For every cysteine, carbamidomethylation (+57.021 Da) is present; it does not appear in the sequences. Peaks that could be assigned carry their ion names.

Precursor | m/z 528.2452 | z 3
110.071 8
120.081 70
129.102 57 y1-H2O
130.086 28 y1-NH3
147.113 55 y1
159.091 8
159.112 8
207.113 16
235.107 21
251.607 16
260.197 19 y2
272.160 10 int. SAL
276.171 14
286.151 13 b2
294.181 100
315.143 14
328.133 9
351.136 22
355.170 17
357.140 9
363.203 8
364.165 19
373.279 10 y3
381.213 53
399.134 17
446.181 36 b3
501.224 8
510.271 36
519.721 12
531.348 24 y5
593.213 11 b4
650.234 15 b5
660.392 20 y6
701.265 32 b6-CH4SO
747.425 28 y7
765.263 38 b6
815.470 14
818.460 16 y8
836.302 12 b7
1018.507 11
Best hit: RECM[Oxidation]GDASESALLK
Confidence in the match: 99%
Chemical formula: C62H107N19O25S2
Calculated mass: 1581.7127 Da
Precursor error: +0.7 ppm
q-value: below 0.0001
Observed mass: 1581.714 Da

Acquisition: The sample was taken from Mytilus edulis. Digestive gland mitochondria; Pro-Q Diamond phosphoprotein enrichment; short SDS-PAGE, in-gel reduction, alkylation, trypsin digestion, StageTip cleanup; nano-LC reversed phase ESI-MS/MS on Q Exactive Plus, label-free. Recorded for this sample: material: digestive gland mitochondria; extract: phosphoprotein enrichment; treatment: hypoxia-reoxygenation (10 min anoxia, 15 min reoxygenation). Digestion was done with trypsin.